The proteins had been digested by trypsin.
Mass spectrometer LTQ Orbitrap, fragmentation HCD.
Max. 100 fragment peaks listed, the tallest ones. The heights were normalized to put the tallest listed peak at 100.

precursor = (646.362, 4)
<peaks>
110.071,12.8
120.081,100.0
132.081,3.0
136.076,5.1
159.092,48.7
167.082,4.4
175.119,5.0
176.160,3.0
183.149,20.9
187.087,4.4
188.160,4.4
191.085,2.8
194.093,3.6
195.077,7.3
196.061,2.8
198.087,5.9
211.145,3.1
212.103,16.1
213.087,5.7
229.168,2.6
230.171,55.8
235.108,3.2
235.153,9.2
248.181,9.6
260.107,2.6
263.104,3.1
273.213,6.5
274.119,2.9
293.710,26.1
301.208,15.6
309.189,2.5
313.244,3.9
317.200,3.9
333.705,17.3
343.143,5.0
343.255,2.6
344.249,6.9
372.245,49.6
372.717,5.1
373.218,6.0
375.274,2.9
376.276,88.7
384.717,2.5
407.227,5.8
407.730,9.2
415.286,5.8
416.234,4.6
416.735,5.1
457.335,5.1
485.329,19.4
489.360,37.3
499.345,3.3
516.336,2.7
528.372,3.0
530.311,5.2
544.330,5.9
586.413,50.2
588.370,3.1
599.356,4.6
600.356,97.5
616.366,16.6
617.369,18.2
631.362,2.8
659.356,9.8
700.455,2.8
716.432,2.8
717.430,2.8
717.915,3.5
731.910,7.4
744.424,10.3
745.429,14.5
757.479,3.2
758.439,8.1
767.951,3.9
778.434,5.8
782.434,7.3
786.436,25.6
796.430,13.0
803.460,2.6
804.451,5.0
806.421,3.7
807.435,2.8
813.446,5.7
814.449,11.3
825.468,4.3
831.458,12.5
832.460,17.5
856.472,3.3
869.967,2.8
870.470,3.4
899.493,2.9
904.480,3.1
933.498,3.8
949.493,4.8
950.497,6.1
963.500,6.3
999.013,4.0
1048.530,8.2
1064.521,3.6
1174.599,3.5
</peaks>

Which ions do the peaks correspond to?
120.08 (immonium F), 159.09 (immonium W), 183.15 (int PI-CO), 211.15 (int PI), 212.10 (int NP), 230.17 (intact tag), 235.11 (int FS), 263.10 (int FD), 273.21 (a1+), 293.71 (y3++), 301.21 (b1+), 344.25 (a2+), 372.25 (b2+), 376.28 (y1+), 415.29 (int GK(tmt)), 457.34 (a3+), 485.33 (b3+), 489.36 (y2+), 530.31 (int DGK(tmt)), 544.33 (int GK(tmt)E), 586.41 (y3+), 600.36 (b4+), 659.36 (int DGK(tmt)E), 700.46 (y4+), 731.91 (b9++), 757.48 (y5+), 758.44 (a5+), 767.95 (y10++), 786.44 (b5+), 796.43 (b10++), 825.47 (y11++), 869.97 (b11++), 870.47 (b11++ 13C), 904.48 (b12-H2O++), 933.50 (b6+), 999.01 (b14++), 1048.53 (b7+)

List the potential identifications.
(tmt)-AAIDWFDGK(tmt)EFSGNPIK(tmt)
Reliability: confident

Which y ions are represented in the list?
y1, y2, y3, y4, y5, y10 and y11.

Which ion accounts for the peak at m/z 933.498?
It is b6+ at m/z 933.498: the first 6 residues (AAIDWF), charge 1+.

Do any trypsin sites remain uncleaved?
Yes, 1; the enzyme did not cut after K9.